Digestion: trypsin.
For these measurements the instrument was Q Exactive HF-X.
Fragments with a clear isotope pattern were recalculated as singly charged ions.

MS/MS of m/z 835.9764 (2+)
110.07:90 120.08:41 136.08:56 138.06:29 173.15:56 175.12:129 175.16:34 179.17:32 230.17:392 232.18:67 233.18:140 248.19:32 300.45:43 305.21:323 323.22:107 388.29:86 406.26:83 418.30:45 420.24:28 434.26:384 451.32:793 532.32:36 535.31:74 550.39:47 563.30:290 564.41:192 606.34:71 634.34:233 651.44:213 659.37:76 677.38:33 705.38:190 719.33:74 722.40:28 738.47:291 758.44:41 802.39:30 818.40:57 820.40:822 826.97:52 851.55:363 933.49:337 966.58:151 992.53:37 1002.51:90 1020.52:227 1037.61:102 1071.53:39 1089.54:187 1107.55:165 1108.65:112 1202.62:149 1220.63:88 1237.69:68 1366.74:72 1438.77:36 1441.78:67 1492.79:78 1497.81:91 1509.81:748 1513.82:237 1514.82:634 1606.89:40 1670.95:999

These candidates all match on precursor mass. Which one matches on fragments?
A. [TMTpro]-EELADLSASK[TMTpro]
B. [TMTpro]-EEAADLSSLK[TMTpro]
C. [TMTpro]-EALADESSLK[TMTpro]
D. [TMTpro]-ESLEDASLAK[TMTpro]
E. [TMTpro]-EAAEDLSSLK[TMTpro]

It's B: [TMTpro]-EEAADLSSLK[TMTpro]. Per candidate, the matched b and y ions number 6 for A, 18 for B, 10 for C, 4 for D and 14 for E.

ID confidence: confident, 99%
Peak assignments: 305.21 = intact tag | 406.26 = a1 | 434.26 = b1 | 451.32 = y1 | 535.31 = a2 | 563.30 = b2 | 564.41 = y2 | 606.34 = a3 | 634.34 = b3 | 651.44 = y3 | 677.38 = a4 | 705.38 = b4 | 738.47 = y4 | 802.39 = b5-H2O | 820.40 = b5 | 826.97 = p-H2O++ | 851.55 = y5 | 933.49 = b6 | 966.58 = y6 | 992.53 = a7 | 1002.51 = b7-H2O | 1020.52 = b7 | 1037.61 = y7 | 1089.54 = b8-H2O | 1107.55 = b8 | 1108.65 = y8 | 1202.62 = b9-H2O | 1220.63 = b9 | 1237.69 = y9 | 1670.95 = p